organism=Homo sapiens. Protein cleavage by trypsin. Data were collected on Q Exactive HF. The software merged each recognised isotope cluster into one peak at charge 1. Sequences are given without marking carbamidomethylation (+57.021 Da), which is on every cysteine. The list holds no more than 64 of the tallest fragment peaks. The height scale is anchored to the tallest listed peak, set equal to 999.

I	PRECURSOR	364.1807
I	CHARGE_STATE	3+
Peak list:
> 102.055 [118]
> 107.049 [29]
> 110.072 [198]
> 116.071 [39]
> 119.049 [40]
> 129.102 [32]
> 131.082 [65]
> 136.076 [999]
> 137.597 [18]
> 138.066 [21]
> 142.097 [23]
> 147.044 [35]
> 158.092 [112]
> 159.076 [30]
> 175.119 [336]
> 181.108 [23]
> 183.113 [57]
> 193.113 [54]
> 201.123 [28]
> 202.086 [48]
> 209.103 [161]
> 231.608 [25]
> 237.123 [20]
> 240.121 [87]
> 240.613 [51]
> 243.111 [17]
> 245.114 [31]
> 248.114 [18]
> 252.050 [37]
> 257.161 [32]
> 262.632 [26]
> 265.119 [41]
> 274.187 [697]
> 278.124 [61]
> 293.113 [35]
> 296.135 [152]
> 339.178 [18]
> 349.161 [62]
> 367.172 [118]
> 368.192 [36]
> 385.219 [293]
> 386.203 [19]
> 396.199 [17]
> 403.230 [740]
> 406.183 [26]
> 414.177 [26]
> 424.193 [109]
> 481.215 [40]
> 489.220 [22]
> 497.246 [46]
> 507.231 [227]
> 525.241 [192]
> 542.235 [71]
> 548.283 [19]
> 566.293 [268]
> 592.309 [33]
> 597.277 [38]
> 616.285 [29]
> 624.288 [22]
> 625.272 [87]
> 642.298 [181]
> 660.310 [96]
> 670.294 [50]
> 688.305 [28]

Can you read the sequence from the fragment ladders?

A precursor at m/z 364.1807 with charge 3+ means a neutral mass of 1089.520 Da.

y series (read from the C-terminus; start 19.018, water plus a proton):
y1 175.119: +156.101 = R
y2 274.187: +99.068 = V
y3 403.230: +129.043 = E
y4 566.293: +163.063 = Y
The last y ion falls 524.23 short of MH+, which corresponds to unidentified residues

Starting from a proton (1.007), the b series reads from the N-terminus:
b2 159.076: +158.069 = perhaps A + S, or G + T (order unknown)
b3 296.135: +137.059 = H
b4 367.172: +71.037 = A
b5 424.193: +57.021 = G
b6 525.241: +101.048 = T
b7 688.305: +163.064 = Y
Subtracting water and the last b ion from MH+: 384.21 = unidentified residues

Putting the steps together: <158.069>HAGTYEVR. This is not a full sequence.

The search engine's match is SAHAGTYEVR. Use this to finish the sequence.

The gap of 158.069 is SA, calculated 158.069.
Total: 1089.520 Da calculated, 1089.520 Da from the precursor.

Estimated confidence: firm
Identified fragments: 175.12 y1; 274.19 y2; 137.60 y2++; 403.23 y3; 566.29 y4; 159.08 b2; 296.14 b3; 367.17 b4; 424.19 b5; 525.24 b6; 688.31 b7; 158.09 y1-NH3; 257.16 y2-NH3; 385.22 y3-H2O; 386.20 y3-NH3; 193.11 y3-H2O++; 548.28 y4-H2O; 278.12 b3-H2O; 349.16 b4-H2O; 406.18 b5-H2O; 507.23 b6-H2O; 670.29 b7-H2O; 131.08 a2; 339.18 a4; 396.20 a5; 497.25 a6; 660.31 a7; 181.11 internal AH-CO; 209.10 internal AH; 237.12 internal TY-CO; 265.12 internal TY; 293.11 internal YE; 102.06 immonium E; 110.07 immonium H; 136.08 immonium Y